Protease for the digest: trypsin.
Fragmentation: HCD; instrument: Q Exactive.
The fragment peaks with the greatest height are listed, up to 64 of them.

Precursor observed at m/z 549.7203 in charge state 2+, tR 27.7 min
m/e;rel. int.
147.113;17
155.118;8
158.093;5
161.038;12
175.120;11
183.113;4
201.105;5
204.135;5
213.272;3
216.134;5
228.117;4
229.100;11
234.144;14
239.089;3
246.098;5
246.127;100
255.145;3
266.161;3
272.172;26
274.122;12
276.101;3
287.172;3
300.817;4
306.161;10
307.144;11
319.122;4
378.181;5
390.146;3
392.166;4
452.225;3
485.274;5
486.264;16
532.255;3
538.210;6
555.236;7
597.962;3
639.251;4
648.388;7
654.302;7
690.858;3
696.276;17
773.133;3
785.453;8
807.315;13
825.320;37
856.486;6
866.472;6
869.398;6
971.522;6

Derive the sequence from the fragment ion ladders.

Precursor: m/z 549.7203; charge: 2+; neutral mass: 1097.426 Da.

y series, reading in from the C-terminus, initial value water plus a proton (19.018):
y1 147.113: +128.095 = K
y2 307.144: +160.031 = C(+57.02)
y3 378.181: +71.037 = A
y4 538.210: +160.029 = C(+57.02)
y5 639.251: +101.041 = T
y6 696.276: +57.025 = G
y7 825.320: +129.044 = E
Mass difference, last y ion to MH+: 273.11 = possibly C(+57.02) + L/I, or S + W (order not shown)

From these steps alone: <273.11>EGTC(+57.02)AC(+57.02)K.

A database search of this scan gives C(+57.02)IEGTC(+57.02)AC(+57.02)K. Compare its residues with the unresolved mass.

The gap of 273.11 is C(+57.02)I, calculated 273.115.
Calculated mass 1097.430 Da; observed 1097.426 Da.

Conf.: almost certain, 99%
Peak annotations: 147.113 -> y1, 246.127 -> a2, 274.122 -> b2, 307.144 -> y2, 378.181 -> y3, 390.146 -> int(GTC(+57.02)A), 538.210 -> y4, 639.251 -> y5, 696.276 -> y6, 807.315 -> y7-H2O, 825.320 -> y7
Probable second peptide in the scan: KDAHSTLLSK, 2+, precursor 550.31. Ions: 234.144 -> y2, 452.225 -> b4, 648.388 -> y6, 785.453 -> y7, 856.486 -> y8, 866.472 -> b8